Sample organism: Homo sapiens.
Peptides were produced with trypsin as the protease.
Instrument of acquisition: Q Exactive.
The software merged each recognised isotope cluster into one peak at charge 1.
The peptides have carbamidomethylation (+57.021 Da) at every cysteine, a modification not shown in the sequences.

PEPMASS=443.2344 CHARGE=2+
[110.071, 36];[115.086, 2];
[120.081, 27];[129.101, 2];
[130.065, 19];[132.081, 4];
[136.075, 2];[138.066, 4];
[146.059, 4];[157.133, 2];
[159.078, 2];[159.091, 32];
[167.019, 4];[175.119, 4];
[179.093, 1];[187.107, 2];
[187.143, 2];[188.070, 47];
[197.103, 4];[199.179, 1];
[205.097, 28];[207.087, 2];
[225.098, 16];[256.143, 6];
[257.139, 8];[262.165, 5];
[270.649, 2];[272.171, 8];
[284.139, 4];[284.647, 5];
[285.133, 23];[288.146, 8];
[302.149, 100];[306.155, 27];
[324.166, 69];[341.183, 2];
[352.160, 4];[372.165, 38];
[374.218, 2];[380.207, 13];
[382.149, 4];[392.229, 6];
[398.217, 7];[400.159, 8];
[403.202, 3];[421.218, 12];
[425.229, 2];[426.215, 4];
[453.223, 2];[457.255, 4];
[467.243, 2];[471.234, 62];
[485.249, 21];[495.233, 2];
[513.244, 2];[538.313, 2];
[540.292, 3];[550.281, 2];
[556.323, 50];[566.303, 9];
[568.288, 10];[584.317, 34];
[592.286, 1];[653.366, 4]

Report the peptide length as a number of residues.
The peptide has 7 residues.

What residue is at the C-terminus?
Tryptophan [W].

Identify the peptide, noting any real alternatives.
VSHFLPW
Chance of being right: 95%
Alternative assignments: nothing close

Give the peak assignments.
y(2) at 302.149; b(3) at 324.166; b(4) at 471.234; a(5) at 556.323; int. SHF at 372.165; imm H at 110.071; b(5) at 584.317; imm W at 159.091; y(1) at 205.097; b(3)-H2O at 306.155; imm F at 120.081; int. HF at 285.133; int. SHFL at 485.249; int. SH at 225.098; b(5)-H2O at 566.303; int. HF-CO at 257.139; int. HFL at 398.217; int. SH-CO at 197.103; y(2)-H2O at 284.139; b(2) at 187.107; b(4)-H2O at 453.223; int. SH-H2O at 207.087